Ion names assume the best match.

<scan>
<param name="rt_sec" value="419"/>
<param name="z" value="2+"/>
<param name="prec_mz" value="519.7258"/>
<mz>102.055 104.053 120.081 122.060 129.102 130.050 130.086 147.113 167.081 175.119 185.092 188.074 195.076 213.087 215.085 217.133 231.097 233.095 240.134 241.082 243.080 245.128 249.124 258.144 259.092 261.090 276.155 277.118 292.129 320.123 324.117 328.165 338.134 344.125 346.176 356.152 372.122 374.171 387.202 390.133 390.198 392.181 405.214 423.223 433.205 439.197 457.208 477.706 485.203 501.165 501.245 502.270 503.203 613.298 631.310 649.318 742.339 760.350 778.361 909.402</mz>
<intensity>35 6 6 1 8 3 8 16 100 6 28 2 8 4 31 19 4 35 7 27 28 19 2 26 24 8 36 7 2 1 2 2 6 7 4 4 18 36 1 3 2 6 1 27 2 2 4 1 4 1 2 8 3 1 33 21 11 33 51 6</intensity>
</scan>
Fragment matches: y1+ = 147.11, y2+ = 276.16, y3+ = 423.22, y5+ = 649.32, y6+ = 778.36, y7+ = 909.40, b2+ = 261.09, b3+ = 390.13, y1-H2O+ = 129.10, y1-NH3+ = 130.09, y2-H2O+ = 258.14, y3-H2O+ = 405.21, y4-H2O+ = 502.27, y5-H2O+ = 631.31, y6-H2O+ = 760.35, b2-H2O+ = 243.08, b3-H2O+ = 372.12, b4-H2O+ = 501.17, a1+ = 102.06, a2+ = 233.10, PF-CO internal = 217.13, EE-CO internal = 231.10, EE-H2O internal = 241.08, PF internal = 245.13, FE-CO internal = 249.12, EE internal = 259.09, FE internal = 277.12, EPF internal = 374.17, M immonium = 104.05, F immonium = 120.08
Likeliest peptide: EMEEPFEK (prob. 99%)
Modified residues: none; Molecular formula: C45H67N9O17S; Calculated monoisotopic mass: 1037.4376 Da; Error: -0.5 ppm; Explained intensity: 68%; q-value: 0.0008

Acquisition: Sample details: material: cells. Proteolytic enzyme: trypsin. Measured on Orbitrap Fusion Lumos.